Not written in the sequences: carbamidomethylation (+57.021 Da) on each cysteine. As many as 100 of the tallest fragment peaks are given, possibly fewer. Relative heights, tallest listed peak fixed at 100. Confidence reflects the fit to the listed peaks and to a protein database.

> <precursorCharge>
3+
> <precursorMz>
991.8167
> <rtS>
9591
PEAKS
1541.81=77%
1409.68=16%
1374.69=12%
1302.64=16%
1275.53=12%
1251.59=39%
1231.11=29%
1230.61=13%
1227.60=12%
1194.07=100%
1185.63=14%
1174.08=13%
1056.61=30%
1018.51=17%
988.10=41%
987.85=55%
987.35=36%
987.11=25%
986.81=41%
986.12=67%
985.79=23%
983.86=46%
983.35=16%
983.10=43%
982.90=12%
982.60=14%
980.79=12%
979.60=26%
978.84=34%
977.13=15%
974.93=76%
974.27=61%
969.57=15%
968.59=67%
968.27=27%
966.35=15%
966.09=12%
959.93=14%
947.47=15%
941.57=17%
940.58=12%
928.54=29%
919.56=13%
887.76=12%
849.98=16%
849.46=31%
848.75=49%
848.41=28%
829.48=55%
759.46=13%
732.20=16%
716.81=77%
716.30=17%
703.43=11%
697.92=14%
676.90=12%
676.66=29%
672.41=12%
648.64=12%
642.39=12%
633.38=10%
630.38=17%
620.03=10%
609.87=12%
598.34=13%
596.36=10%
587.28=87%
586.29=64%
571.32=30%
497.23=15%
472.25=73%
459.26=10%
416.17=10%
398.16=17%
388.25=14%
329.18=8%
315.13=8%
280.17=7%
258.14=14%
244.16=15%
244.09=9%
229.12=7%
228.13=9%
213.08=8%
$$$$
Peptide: RVTN(+0.98)DARENEMDENLEQVSGIIGNLR
Estimated probability: 90%
Modified residues: deamidation on N4; Molecular formula: C120H201N39O47S; Monoisotopic mass: 2972.4258 Da; Precursor mass error: +0.8 ppm; Cleavages seen: 7 of 25; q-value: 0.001; Order not shown by the fragments: R1-N4, A6-D12, E13-E16, S19-I22, G23-R26
Assigned peaks:
internal SGI: 258.14
y4: 459.26
b4: 472.25
b5: 587.28
b12^2+: 716.81
y8: 829.48
y9: 928.54
prec-H2O^3+: 985.79
prec-NH3^3+: 986.12
y10: 1056.61
y21^2+: 1194.07
y22^2+: 1251.59
y14: 1541.81

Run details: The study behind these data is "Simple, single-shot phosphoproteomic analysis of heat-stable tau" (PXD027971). The study's record names Macaca mulatta and Rattus norvegicus. Conditions of this sample: material: dorsolateral prefrontal cortex; time: 19.5 years of age; age group: aged, low tau phosphorylation; extract: heat-stable fraction, total lysate (unenriched). The proteins had been digested by trypsin. What were the spectra measured on? Q Exactive.